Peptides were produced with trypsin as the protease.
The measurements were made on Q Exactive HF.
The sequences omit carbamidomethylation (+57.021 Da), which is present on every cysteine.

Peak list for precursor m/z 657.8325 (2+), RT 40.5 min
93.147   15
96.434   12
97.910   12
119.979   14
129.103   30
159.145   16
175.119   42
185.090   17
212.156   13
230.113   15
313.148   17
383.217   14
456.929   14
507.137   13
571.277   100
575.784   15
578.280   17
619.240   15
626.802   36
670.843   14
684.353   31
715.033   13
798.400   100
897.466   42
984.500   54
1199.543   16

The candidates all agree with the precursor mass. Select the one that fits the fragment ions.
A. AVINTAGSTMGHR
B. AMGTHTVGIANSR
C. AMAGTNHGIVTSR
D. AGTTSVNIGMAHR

Option D.

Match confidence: confident, 99%
Assigned peaks: 175.12 is y1 | 383.22 is y3 | 571.28 is y5 | 684.35 is y6 | 798.40 is y7 | 897.47 is y8 | 984.50 is y9 | 230.11 is b3 | 313.15 is b4-H2O